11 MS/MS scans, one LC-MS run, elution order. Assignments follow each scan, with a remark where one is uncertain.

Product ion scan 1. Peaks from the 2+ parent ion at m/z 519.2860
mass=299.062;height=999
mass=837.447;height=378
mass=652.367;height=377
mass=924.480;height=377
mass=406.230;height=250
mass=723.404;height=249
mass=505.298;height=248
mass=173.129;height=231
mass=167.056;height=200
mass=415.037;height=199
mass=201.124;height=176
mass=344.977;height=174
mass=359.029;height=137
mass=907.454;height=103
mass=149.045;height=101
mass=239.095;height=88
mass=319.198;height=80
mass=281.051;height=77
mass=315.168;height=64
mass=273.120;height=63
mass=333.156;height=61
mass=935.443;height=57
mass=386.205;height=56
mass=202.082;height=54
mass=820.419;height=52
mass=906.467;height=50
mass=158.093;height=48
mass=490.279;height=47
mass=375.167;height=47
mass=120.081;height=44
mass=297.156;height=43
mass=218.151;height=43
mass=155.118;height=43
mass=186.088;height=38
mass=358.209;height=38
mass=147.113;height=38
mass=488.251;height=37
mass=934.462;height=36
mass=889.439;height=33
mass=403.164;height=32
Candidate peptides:
  LSNAFVSTAK [0.99]
Calculated monoisotopic mass: 1036.5553 Da
Bonds covered: 9 of 9
Source protein: Tudor-interacting repair regulator protein (NUDT16L1, Q9BRJ7)
Peaks accounted for:
y1 147.11
y2 218.15
y3 319.20
y4 406.23
y5 505.30
y6 652.37
y7 723.40
y8 837.45
y9 924.48
b2 201.12
b3 315.17
b4 386.21
b8 820.42
y9-H2O 906.47
y9-NH3 907.45
b3-H2O 297.16
a2 173.13
a4 358.21
internal-NA-CO 158.09
internal-NA 186.09
internal-SN 202.08
internal-SNA 273.12
internal-NAF 333.16
imm F 120.08

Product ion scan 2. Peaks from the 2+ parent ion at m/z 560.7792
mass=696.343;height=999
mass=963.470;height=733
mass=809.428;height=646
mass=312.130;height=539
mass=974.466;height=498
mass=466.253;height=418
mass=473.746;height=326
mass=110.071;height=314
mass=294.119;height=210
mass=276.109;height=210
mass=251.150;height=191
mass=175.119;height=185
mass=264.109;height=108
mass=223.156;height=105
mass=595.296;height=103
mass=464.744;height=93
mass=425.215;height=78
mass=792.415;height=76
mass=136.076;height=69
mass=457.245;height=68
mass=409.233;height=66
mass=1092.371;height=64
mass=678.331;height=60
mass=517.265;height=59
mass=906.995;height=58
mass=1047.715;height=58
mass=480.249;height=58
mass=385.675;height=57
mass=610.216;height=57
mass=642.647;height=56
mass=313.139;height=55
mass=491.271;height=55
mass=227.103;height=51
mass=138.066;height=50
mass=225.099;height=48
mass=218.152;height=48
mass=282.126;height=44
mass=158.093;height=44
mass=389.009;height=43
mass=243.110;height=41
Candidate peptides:
  SSHLTEGPHR [0.99]
Calculated monoisotopic mass: 1119.5421 Da
Bonds covered: 8 of 9
Source protein: Tudor-interacting repair regulator protein (NUDT16L1, Q9BRJ7)
Peaks accounted for:
y1 175.12
y3 409.23
y4 466.25
y5 595.30
y6 696.34
y7 809.43
y8++ 473.75
y9++ 517.27
b3 312.13
b4 425.22
y1-NH3 158.09
y6-H2O 678.33
y8-H2O++ 464.74
b3-H2O 294.12
internal-HL-CO 223.16
internal-SH 225.10
internal-HL 251.15
imm H 110.07

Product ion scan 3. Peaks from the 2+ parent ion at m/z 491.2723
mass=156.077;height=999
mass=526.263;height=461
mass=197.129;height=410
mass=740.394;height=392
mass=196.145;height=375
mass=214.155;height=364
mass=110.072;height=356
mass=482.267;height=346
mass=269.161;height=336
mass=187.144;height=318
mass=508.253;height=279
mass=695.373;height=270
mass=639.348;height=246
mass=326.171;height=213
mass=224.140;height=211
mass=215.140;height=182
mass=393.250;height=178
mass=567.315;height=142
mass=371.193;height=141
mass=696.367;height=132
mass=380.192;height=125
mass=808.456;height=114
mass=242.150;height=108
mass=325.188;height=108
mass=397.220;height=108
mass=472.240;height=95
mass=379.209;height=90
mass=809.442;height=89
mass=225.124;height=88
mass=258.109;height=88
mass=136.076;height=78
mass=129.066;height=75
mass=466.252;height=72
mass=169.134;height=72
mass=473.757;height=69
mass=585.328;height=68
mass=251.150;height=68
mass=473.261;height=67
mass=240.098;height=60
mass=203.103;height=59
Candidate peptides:
  QLTLEQLH [0.99]
Calculated monoisotopic mass: 980.5291 Da
Bonds covered: 6 of 7
Source protein: Tudor-interacting repair regulator protein (NUDT16L1, Q9BRJ7)
Peaks accounted for:
y1 156.08
y2 269.16
y3 397.22
y4 526.26
y5 639.35
y6 740.39
b2 242.15
b5 585.33
y2-H2O 251.15
y3-H2O 379.21
y3-NH3 380.19
y4-H2O 508.25
b2-H2O 224.14
b2-NH3 225.12
b3-H2O 325.19
b3-NH3 326.17
b5-H2O 567.32
b6-H2O 695.37
b7-H2O 808.46
b7-NH3 809.44
a2 214.16
prec-H2O++ 482.27
internal-LT-CO 187.14
internal-LT-H2O 197.13
internal-LT 215.14
internal-EQ-H2O 240.10
internal-EQ 258.11
internal-LEQ 371.19
internal-TLEQ 472.24
imm H 110.07

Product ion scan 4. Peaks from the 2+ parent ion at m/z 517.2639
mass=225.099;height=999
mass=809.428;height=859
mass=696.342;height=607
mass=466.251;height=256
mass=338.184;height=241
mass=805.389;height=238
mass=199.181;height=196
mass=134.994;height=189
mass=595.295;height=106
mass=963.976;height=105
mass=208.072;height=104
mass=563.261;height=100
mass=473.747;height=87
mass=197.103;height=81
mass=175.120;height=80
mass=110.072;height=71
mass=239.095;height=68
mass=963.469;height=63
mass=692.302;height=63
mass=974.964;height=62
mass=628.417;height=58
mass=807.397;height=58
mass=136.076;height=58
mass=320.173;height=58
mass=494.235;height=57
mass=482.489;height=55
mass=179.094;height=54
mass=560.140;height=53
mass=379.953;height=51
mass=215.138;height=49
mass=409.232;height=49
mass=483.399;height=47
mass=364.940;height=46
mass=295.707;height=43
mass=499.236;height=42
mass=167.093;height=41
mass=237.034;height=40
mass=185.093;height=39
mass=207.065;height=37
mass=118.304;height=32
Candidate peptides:
  SHLTEGPHR [0.99]
Calculated monoisotopic mass: 1032.5101 Da
Bonds covered: 7 of 8
Source protein: Tudor-interacting repair regulator protein (NUDT16L1, Q9BRJ7)
Peaks accounted for:
y1 175.12
y3 409.23
y4 466.25
y5 595.30
y6 696.34
y7 809.43
y8++ 473.75
b2 225.10
b3 338.18
b3-H2O 320.17
a2 197.10
internal-LT 215.14
imm H 110.07

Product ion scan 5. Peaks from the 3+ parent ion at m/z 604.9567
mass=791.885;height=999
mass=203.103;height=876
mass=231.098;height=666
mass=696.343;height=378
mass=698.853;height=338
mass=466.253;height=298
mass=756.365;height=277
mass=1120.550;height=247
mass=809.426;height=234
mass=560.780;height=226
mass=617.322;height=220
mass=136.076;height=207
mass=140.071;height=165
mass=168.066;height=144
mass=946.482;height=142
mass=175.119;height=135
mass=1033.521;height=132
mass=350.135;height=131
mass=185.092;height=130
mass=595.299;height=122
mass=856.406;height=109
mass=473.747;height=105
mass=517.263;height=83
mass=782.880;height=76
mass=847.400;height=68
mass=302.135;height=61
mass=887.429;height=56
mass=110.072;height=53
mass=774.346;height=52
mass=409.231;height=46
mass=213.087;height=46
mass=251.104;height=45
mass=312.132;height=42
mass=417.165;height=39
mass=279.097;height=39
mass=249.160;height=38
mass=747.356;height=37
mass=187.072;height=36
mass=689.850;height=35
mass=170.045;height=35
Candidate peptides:
  TEADYLSSHLTEGPHR [0.99]
Calculated monoisotopic mass: 1811.8438 Da
Bonds covered: 14 of 15
Source protein: Tudor-interacting repair regulator protein (NUDT16L1, Q9BRJ7)
Peaks accounted for:
y1 175.12
y3 409.23
y4 466.25
y5 595.30
y6 696.34
y7 809.43
y8 946.48
y8++ 473.75
y9 1033.52
y9++ 517.26
y10 1120.55
y10++ 560.78
y11++ 617.32
y12++ 698.85
y13++ 756.37
y14++ 791.89
y15++ 856.41
b2 231.10
b3 302.14
b4 417.17
y12-H2O++ 689.85
y13-H2O++ 747.36
y14-H2O++ 782.88
y15-H2O++ 847.40
b2-H2O 213.09
a2 203.10
internal-AD 187.07
internal-DY-CO 251.10
internal-DY 279.10
internal-SSH 312.13
internal-ADY 350.14
imm H 110.07
imm Y 136.08

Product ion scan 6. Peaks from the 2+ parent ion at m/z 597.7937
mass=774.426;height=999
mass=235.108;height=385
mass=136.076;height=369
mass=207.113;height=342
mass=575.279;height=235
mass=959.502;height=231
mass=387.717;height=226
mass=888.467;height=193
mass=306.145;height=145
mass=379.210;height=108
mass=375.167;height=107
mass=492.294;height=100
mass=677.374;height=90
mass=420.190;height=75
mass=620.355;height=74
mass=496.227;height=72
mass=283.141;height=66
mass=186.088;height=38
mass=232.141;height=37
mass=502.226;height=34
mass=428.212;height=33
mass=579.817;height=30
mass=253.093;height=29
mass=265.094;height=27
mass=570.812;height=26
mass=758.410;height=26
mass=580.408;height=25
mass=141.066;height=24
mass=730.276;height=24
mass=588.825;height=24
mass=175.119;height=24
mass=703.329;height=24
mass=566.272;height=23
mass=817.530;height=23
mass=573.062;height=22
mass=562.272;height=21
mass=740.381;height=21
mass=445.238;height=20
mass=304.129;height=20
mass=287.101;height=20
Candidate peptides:
  YAANPGQLFGR via the M+1 peak [0.90]
Calculated monoisotopic mass: 1192.5989 Da
Bonds covered: 9 of 10
Source protein: Tudor-interacting repair regulator protein (NUDT16L1, Q9BRJ7)
Peaks accounted for:
y1 175.12
y2 232.14
y3 379.21
y4 492.29
y5 620.36
y6 677.37
y7 774.43
y7++ 387.72
y8 888.47
y9 959.50
b2 235.11
b3 306.15
b4 420.19
a2 207.11
internal-AN 186.09
internal-ANP 283.14
imm Y 136.08

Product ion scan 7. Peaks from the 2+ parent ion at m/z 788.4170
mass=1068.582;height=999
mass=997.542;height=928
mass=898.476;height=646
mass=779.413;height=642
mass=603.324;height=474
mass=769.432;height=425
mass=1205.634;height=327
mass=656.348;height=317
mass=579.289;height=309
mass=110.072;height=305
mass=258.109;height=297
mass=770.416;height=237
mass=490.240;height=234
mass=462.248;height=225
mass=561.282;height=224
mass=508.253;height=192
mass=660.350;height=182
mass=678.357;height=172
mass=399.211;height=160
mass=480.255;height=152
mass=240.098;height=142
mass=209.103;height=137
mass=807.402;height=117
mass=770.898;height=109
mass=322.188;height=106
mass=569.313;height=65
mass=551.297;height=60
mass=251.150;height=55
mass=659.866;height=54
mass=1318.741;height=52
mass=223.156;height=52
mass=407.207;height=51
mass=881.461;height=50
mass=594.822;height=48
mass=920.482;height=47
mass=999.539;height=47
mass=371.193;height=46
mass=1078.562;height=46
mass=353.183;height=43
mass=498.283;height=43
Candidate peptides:
  EQLHAVEISAVHSR [0.99]
Calculated monoisotopic mass: 1574.8165 Da
Bonds covered: 10 of 13
Source protein: Tudor-interacting repair regulator protein (NUDT16L1, Q9BRJ7)
Peaks accounted for:
y3 399.21
y4 498.28
y5 569.31
y6 656.35
y7 769.43
y8 898.48
y9 997.54
y10 1068.58
y11 1205.63
y11++ 603.32
y12++ 659.87
b2 258.11
b3 371.19
b4 508.25
b5 579.29
b6 678.36
b7 807.40
b8 920.48
b10 1078.56
b2-H2O 240.10
b3-H2O 353.18
b4-H2O 490.24
b5-H2O 561.28
b6-H2O 660.35
a4 480.26
a5 551.30
prec-H2O++ 779.41
internal-HA 209.10
internal-LH-CO 223.16
internal-LH 251.15
internal-LHA 322.19
imm H 110.07

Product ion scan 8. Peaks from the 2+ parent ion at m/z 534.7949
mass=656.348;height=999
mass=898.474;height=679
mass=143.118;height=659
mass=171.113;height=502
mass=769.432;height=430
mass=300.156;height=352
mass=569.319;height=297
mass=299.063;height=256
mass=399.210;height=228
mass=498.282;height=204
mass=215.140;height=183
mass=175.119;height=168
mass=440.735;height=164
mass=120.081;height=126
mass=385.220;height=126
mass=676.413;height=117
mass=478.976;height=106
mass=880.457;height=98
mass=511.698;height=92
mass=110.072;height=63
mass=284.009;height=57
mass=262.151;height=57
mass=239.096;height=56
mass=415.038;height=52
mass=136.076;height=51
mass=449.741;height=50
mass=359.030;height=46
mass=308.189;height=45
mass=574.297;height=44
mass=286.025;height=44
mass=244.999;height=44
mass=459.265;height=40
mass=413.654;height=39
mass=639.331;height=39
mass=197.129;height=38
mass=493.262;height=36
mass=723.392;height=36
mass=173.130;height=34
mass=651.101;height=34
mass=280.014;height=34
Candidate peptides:
  AVEISAVHSR [0.99]
Calculated monoisotopic mass: 1067.5724 Da
Bonds covered: 8 of 9
Source protein: Tudor-interacting repair regulator protein (NUDT16L1, Q9BRJ7)
Peaks accounted for:
y1 175.12
y2 262.15
y3 399.21
y4 498.28
y5 569.32
y6 656.35
y7 769.43
y7++ 385.22
y8 898.47
y8++ 449.74
b2 171.11
b3 300.16
y8-H2O 880.46
y8-H2O++ 440.74
a2 143.12
imm H 110.07

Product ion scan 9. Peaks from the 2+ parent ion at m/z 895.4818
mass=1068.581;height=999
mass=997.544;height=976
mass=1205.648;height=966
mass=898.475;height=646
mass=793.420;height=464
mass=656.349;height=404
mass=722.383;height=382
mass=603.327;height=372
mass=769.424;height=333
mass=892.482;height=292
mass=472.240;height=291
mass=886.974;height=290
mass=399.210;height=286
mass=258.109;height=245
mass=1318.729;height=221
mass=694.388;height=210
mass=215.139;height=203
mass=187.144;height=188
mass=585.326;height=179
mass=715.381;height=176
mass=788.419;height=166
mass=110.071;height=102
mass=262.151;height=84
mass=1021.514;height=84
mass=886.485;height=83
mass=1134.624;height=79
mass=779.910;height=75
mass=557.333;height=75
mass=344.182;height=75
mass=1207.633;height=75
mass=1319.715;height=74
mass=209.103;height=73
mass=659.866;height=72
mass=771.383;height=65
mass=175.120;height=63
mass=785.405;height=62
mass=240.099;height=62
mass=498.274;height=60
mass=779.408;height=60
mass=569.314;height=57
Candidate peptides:
  TLEQLHAVEISAVHSR [0.99]
Calculated monoisotopic mass: 1788.9482 Da
Bonds covered: 14 of 15
Source protein: Tudor-interacting repair regulator protein (NUDT16L1, Q9BRJ7)
Peaks accounted for:
y1 175.12
y2 262.15
y3 399.21
y4 498.27
y5 569.31
y6 656.35
y7 769.42
y8 898.48
y9 997.54
y10 1068.58
y11 1205.65
y11++ 603.33
y12 1318.73
y12++ 659.87
y14++ 788.42
b2 215.14
b3 344.18
b4 472.24
b5 585.33
b6 722.38
b7 793.42
b8 892.48
b10 1134.62
y13-NH3++ 715.38
y14-H2O++ 779.41
y14-NH3++ 779.91
a2 187.14
a5 557.33
a6 694.39
prec-H2O++ 886.49
prec-NH3++ 886.97
internal-HA 209.10
internal-EQ-H2O 240.10
internal-EQ 258.11
imm H 110.07

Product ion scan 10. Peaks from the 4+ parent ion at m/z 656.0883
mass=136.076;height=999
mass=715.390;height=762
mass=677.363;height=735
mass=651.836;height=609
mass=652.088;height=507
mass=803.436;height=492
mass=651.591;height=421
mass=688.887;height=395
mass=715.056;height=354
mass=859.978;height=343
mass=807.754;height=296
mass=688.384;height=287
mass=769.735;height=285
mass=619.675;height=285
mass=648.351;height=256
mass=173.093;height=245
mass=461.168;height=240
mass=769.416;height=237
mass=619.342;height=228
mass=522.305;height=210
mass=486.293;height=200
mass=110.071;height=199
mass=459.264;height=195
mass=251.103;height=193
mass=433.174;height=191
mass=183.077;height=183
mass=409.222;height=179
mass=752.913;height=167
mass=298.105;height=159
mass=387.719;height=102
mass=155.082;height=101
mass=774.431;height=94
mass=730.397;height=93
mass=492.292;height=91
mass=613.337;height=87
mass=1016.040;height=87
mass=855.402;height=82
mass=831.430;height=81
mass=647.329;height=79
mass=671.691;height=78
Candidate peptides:
  EADYLSSHLTEGPHRVVAHLYAR [0.99]
Calculated monoisotopic mass: 2620.3146 Da
Bonds covered: 14 of 22
Source protein: Tudor-interacting repair regulator protein (NUDT16L1, Q9BRJ7)
Peaks accounted for:
y3 409.22
y4 522.31
y6 730.40
y12++ 688.38
y12+++ 459.26
y13++ 752.91
y14++ 803.44
y15++ 859.98
y16+++ 619.34
y17+++ 648.35
y18+++ 677.36
y19+++ 715.06
y20+++ 769.42
y21+++ 807.75
y22+++ 831.43
b2-H2O 183.08
b3-H2O 298.11
b4-H2O 461.17
a2 173.09
prec-H2O++++ 651.59
prec-NH3++++ 651.84
internal-GP 155.08
imm H 110.07
imm Y 136.08
y16+++ iso1 619.68
prec-NH3++++ iso1 652.09
y12++ iso1 688.89
y19+++ iso1 715.39

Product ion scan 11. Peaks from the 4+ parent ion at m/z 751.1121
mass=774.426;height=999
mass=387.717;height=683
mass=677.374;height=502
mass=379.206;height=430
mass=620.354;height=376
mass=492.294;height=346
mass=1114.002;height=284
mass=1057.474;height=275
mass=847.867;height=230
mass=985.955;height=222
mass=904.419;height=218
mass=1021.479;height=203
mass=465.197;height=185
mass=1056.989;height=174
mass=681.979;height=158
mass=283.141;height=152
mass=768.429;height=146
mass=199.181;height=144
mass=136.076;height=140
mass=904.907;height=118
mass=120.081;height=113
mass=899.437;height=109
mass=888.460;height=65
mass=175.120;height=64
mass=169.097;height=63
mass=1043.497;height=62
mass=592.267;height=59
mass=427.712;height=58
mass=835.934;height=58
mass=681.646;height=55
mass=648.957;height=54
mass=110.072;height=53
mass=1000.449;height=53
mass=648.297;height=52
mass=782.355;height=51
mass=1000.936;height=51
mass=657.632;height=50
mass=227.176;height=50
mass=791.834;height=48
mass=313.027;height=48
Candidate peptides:
  AMRLGPGWSHSC[+57.0215]HAM[+15.9949]LYAANPGQLFGR [0.50]
  AM[+15.9949]RLGPGWSHSC[+57.0215]HAMLYAANPGQLFGR [0.35]
Source protein: Tudor-interacting repair regulator protein (NUDT16L1, Q9BRJ7)
Peaks accounted for for the leading candidate:
y1 175.12
y3 379.21
y4 492.29
y5 620.35
y6 677.37
y7 774.43
y7++ 387.72
y8 888.46
b16++ 904.91
b18+++ 681.65
b19++ 1057.47
internal-ANP 283.14
imm H 110.07
imm F 120.08
imm Y 136.08

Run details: The specimen is from Homo sapiens. Fragmentation | HCD.